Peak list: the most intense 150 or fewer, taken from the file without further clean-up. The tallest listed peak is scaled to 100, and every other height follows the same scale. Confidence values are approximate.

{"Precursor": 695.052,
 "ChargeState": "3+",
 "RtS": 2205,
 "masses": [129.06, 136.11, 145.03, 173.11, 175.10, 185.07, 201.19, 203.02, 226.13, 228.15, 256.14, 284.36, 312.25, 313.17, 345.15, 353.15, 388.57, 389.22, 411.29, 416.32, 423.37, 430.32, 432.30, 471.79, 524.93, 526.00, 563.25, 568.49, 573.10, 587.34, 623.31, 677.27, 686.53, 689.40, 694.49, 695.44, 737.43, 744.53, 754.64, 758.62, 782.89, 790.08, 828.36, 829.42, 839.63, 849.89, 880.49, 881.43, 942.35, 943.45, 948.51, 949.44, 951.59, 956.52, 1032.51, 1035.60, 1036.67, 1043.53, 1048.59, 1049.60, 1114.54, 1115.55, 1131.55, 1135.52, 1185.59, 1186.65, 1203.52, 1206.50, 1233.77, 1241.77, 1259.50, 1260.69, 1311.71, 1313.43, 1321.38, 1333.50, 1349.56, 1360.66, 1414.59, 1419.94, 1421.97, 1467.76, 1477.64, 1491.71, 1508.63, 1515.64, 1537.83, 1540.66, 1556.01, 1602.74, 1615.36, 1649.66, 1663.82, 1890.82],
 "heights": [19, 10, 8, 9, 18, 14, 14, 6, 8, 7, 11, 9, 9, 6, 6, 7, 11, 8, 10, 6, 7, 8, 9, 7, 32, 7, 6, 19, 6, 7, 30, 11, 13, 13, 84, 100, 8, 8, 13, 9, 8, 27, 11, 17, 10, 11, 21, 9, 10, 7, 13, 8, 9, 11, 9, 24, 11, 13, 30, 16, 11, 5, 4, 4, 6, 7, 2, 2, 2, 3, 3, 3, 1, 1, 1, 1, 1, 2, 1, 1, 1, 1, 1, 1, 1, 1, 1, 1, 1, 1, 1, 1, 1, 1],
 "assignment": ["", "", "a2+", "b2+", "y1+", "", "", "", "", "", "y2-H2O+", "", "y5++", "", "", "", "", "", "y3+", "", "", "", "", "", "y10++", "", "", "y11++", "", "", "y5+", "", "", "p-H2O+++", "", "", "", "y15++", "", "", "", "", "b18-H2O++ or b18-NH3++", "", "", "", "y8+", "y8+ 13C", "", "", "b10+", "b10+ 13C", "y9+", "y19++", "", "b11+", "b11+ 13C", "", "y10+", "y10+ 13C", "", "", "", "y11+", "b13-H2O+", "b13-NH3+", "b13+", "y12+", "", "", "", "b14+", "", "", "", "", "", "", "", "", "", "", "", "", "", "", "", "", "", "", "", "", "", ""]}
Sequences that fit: {"TAPARVPALASPAGSLPDHVR": "confident"}
Modified residues: none
Elemental formula: C91H151N29O27
Bond coverage: 11 of 20
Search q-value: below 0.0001
Organism: Mus musculus
Precursor neutral mass: 2082.134 Da
Order taken from the database: T1-A2, P3-V6, P7-L9, S15-L16, P17-D18, H19-V20

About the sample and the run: The sample is from Mus musculus. The sample: strain: TX1072 female embryonic stem cell line or derived clone; material: embryonic stem cell nuclear extract; extract: anti-FLAG immunoprecipitation, on-bead digest. The digestion used trypsin. Acquisition: HCD on Orbitrap Fusion. Fragment masses are of low resolution, good to about 0.5 m/z.